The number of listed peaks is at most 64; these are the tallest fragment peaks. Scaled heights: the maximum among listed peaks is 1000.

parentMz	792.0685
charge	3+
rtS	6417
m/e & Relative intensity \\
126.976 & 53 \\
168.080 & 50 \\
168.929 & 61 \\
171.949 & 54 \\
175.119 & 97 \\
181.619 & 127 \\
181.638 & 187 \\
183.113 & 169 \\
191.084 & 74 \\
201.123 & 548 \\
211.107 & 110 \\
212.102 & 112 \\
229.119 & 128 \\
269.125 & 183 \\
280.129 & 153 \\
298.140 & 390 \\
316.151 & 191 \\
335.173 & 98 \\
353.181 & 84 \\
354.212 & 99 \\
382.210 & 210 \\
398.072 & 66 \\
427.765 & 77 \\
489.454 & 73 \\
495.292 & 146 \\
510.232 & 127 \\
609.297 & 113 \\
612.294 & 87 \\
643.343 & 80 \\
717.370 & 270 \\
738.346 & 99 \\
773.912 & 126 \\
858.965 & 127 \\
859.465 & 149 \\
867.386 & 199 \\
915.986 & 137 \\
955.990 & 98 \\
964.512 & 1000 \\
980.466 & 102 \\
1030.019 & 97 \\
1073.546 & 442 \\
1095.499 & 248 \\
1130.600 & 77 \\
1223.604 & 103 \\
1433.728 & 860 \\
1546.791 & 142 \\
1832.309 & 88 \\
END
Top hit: EVSMPNGLLPLKDIEEVGYDR (99%)
PTMs: none | Calculated monoisotopic mass: 2373.1886 Da | Bond coverage: 15 of 20 | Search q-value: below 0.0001
Assignments: 964.512 -> y17²⁺; 1433.728 -> y12; 201.123 -> a2; 1073.546 -> y19²⁺; 298.140 -> b3-H2O; 717.370 -> y12²⁺; 1095.499 -> y9; 382.210 -> int(PNGL); 867.386 -> y7; 316.151 -> b3; 269.125 -> int(PNG); 859.465 -> y15²⁺ iso1; 495.292 -> int(PNGLL); 915.986 -> y16²⁺; 229.119 -> b2; 510.232 -> y4; 858.965 -> y15²⁺; 773.912 -> y13²⁺; 609.297 -> y5; 212.102 -> int(PN); 211.107 -> b2-H2O; 1223.604 -> y10; 980.466 -> y8; 738.346 -> y6; 955.990 -> y17-NH3²⁺; 175.119 -> y1

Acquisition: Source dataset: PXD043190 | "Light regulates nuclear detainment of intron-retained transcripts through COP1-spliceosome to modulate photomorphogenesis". This one is from Arabidopsis thaliana. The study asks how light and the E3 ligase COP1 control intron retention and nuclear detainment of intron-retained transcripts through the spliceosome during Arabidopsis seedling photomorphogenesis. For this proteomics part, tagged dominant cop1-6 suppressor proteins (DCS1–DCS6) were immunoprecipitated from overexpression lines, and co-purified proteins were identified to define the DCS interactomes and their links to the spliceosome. Sample details: genotype: DCS2 overexpression (YFP tag); treatment: immunoprecipitation bait DCS2 (YFP tag). Proteolytic enzyme: trypsin. MS2 spectra: HCD, acquired on Orbitrap Fusion.